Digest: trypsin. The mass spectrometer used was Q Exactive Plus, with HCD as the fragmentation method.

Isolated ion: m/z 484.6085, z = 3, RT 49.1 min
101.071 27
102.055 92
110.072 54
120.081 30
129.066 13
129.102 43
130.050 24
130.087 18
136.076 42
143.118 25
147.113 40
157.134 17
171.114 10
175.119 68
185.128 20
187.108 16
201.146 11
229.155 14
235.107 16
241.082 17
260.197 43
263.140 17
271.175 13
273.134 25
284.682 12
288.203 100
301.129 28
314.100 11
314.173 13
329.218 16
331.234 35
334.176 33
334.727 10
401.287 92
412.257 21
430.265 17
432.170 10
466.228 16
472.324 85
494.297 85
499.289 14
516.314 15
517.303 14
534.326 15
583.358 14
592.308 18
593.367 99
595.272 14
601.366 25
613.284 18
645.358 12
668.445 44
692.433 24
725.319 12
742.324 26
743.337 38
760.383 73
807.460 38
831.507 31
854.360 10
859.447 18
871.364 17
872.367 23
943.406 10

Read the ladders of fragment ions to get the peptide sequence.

For precursor m/z 484.6085 and charge 3+: neutral mass 1450.804 Da.

y fragments, read from the C-terminus, starting with one water and one proton (19.018):
y1 147.113: +128.095 = K
y2 260.197: +113.084 = L/I
y3 331.234: +71.037 = A
y4 494.297: +163.063 = Y
y5 593.367: +99.070 = V
y6 692.433: +99.066 = V
y7 807.460: +115.027 = D
MH+ exceeds the last y ion by 644.35, corresponding to residues not identified by this step

b series read N-terminus first; origin at a proton (1.007):
b ion 329.218: +328.211 = residues not identified by this step
b ion 430.265: +101.047 = T
b ion 517.303: +87.038 = S
b ion 645.358: +128.055 = Q
b ion 760.383: +115.025 = D
b ion 859.447: +99.064 = V

These singly charged ions give only part of the sequence: <328.211>TSQDVVYALK. L is written for L/I.

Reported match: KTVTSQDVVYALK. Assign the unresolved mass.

328.211 = KTV (calculated 328.211)
Calculated mass 1450.803 Da; observed 1450.804 Da.

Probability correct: 0.99
Interpreted peaks: 147.113 is y1, 260.197 is y2, 331.234 is y3, 494.297 is y4, 593.367 is y5, 692.433 is y6, 807.460 is y7, 329.218 is b3, 430.265 is b4, 517.303 is b5, 645.358 is b6, 760.383 is b7, 859.447 is b8, 129.102 is y1-H2O, 130.087 is y1-NH3, 412.257 is b4-H2O, 499.289 is b5-H2O, 314.173 is b6-H2O²⁺, 334.176 is VYA internal, 432.170 is TSQD internal, 101.071 is imm. Q, 136.076 is imm. Y